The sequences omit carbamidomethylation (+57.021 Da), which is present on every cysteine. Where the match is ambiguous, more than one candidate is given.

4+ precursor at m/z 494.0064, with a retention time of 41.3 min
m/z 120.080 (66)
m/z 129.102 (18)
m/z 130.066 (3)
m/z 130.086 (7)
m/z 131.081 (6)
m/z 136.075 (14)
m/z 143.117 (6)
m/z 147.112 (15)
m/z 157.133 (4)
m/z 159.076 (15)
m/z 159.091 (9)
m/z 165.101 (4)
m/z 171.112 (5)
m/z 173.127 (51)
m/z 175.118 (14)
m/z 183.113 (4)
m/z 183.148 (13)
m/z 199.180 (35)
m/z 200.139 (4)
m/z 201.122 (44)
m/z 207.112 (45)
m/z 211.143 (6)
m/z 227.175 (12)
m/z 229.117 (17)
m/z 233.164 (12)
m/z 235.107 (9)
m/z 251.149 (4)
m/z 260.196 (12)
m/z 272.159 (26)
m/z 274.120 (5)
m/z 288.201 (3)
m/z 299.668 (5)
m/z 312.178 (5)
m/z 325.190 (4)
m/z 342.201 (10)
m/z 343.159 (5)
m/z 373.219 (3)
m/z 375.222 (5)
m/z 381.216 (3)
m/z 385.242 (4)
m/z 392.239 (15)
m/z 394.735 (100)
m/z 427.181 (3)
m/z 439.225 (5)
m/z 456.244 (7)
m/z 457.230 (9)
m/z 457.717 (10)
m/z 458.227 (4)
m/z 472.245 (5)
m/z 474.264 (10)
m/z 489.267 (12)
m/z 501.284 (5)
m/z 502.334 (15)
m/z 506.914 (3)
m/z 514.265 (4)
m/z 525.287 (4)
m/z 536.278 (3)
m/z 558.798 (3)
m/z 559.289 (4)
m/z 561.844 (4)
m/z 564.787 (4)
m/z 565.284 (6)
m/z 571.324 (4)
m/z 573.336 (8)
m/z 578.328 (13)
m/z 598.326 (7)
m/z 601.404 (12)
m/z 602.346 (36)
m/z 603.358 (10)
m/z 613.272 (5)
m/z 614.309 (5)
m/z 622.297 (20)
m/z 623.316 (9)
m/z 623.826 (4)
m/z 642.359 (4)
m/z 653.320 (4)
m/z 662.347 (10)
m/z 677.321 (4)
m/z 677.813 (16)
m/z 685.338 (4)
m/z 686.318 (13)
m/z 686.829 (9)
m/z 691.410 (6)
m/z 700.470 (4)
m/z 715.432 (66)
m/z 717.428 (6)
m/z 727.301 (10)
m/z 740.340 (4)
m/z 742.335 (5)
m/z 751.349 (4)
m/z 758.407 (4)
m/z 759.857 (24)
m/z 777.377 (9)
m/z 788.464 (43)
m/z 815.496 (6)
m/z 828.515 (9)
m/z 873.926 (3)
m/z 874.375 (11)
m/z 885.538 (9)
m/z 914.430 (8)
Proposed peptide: LLDLFQDTLHDHNVHR [high]
Mods: none | Chemical formula: C87H133N27O26 | Matched intensity: 27% | Backbone bonds with an ion: 13 of 15 | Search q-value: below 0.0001 | From protein: SET domain-containing protein 14 (set-14, Q09415) | Protein positions: 316-331 | Neutral mass: 1971.996 Da
Marked peaks:
120.080 imm(F)
175.118 y1
199.180 a2
227.175 b2
312.178 y2
342.201 b3
457.717 y7^2+
489.267 internal LDLF
506.914 y12^3+
514.265 y8^2+
525.287 y4
564.787 y9^2+
602.346 b5
622.297 y10^2+
662.347 y5
677.321 y11-H2O^2+
677.813 y11-NH3^2+
686.318 y11^2+
751.349 y12-NH3^2+
759.857 y12^2+
777.377 y6
873.926 y14^2+
914.430 y7

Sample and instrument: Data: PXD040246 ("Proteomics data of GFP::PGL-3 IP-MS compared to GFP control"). The biological source of the sample is Caenorhabditis elegans. Conditions of this sample: material: embryos; treatment: heat stress (26 °C); extract: GFP-Trap immunoprecipitation. The proteins underwent trypsin digestion. Instrument and fragmentation method: Orbitrap Exploris 480, HCD.